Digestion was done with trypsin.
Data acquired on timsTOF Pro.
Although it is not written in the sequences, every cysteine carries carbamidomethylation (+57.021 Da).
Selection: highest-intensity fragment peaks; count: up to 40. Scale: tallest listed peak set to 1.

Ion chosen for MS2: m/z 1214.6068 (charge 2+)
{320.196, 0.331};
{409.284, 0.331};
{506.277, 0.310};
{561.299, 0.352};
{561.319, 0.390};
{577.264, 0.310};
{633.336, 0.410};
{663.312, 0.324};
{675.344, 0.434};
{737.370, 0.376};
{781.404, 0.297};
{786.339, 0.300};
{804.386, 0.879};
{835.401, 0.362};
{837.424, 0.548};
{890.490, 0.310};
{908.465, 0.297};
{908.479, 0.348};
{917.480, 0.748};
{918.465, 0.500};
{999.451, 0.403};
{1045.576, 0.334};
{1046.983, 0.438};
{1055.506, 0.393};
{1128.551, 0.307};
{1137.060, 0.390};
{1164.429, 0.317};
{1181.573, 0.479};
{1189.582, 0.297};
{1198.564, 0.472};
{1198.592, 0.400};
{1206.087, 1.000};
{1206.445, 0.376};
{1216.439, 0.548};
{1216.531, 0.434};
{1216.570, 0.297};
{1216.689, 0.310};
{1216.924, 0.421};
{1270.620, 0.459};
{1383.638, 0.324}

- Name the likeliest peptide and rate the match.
  - GVQYLNEIKDSCIAGFQWATK [0.98]

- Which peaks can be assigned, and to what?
  parent-NH3++: 1206.087
b7: 804.386
b8: 917.480
y7: 837.424
y10: 1181.573
b18-NH3++: 1046.983
b6: 675.344
y5: 633.336
b18++: 1055.506
b5: 561.299
b9: 1045.576
y12: 1383.638
y8: 908.465

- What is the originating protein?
  Elongation factor 2 (XAT740_LOCUS59250, A0A816GID8, Adineta ricciae), residues 239 to 259 (other genes whose proteins hold it: 13).

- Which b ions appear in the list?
  b5, b6, b7, b8, b9 and b18.